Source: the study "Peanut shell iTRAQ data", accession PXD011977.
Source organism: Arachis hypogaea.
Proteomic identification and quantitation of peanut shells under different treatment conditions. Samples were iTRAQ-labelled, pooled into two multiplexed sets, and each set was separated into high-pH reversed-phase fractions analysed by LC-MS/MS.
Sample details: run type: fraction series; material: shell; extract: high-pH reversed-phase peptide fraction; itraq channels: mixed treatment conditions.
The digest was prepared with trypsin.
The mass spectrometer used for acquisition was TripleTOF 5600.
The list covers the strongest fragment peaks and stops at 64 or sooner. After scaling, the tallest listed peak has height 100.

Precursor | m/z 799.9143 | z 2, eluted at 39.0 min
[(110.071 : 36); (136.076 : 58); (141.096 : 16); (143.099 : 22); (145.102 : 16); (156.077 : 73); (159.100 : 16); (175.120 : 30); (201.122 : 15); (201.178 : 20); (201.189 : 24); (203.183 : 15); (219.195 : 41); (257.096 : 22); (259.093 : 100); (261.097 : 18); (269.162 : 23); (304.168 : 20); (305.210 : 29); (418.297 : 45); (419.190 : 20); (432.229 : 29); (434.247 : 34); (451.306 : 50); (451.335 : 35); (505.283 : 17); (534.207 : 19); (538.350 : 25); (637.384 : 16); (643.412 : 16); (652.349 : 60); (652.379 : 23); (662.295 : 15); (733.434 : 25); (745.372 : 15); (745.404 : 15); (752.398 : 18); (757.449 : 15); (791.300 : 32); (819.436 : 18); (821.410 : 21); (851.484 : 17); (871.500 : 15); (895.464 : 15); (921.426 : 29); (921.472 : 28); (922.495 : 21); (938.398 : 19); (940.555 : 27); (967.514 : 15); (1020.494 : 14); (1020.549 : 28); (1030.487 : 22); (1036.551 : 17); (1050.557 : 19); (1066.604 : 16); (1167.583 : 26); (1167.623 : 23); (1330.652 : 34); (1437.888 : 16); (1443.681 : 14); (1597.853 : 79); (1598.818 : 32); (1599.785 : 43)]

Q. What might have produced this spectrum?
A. [iTRAQ8plex]-EAFPGDVFYLH
Confidence: 99%
Alternatives: none found

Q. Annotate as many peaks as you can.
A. 110.071 (immonium H), 136.076 (immonium Y), 156.077 (y1), 269.162 (y2), 305.210 (intact tag), 419.190 (internal GDVF), 432.229 (y3), 434.247 (b1), 505.283 (b2), 652.349 (b3), 921.472 (b6), 1020.549 (b7), 1167.583 (b8), 1330.652 (b9), 1598.818 (parent)

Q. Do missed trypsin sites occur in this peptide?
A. No.